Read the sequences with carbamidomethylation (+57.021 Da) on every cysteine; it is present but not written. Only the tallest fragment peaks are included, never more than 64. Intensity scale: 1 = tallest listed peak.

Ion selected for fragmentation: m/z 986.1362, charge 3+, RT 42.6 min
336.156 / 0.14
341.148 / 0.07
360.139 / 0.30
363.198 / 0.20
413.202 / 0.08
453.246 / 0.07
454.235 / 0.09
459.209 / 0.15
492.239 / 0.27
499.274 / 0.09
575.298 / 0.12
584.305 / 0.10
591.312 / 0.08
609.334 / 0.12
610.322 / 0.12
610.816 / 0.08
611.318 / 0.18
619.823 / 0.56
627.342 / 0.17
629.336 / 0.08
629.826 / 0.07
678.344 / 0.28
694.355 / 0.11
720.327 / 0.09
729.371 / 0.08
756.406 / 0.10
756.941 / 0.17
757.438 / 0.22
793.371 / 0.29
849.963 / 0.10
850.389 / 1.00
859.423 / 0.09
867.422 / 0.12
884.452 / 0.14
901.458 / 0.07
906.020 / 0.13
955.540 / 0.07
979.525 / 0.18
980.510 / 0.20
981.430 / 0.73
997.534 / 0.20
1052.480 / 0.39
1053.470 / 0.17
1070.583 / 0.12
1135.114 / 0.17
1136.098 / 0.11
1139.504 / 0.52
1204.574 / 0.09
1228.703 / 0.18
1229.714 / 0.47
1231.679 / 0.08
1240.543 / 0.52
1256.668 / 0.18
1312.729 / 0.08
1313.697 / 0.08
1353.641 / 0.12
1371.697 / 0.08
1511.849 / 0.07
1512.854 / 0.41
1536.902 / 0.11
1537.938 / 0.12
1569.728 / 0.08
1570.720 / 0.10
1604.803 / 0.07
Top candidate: QQTIGVEQISTAMSELTSAMGDSVESTR (0.99)
Calculated mass: 2955.3801 Da | Explained intensity: 53% | Backbone bonds with an ion: 16 of 27 | Protein's organism: Myxococcus xanthus | Observed mass: 2955.387 Da | Order not shown by the fragments: Q1-V6, E7-Q8, S10-A12, S14-E15, S26-R28
Peak annotations: y8 = 850.39, y9 = 981.43, y11 = 1139.50, y12 = 1240.54, y10 = 1052.48, y7 = 793.37, y6 = 678.34, y4 = 492.24, b9 = 997.53, b9-NH3 = 980.51, y3 = 363.20, b9-H2O = 979.53, b12 = 1256.67, b6 = 627.34, b8 = 884.45, b6-NH3 = 610.32, y13 = 1353.64, b8-NH3 = 867.42, b6-H2O = 609.33, y15 M+1 = 1570.72, b4-NH3 = 454.24, y15 = 1569.73, y5 = 591.31, b3-NH3 = 341.15, b4-H2O = 453.25

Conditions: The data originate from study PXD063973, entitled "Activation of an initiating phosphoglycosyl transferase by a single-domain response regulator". Taxon: Myxococcus xanthus DK 1622. The study asks how the phosphorylated single-domain response regulator EpsW activates exopolysaccharide biosynthesis in Myxococcus xanthus. It compares whole-cell proteomes of an epsW deletion mutant and wild type, and uses MiniTurbo proximity labelling (mTurbo-EpsW versus an sfGFP-mTurbo control) in wild type, difE and difD difG mutant backgrounds to find EpsW interaction partners. The sample: strain: DK1622 background; material: cells. Proteins were digested with trypsin. MS2 spectra: HCD, acquired on Orbitrap Exploris 480.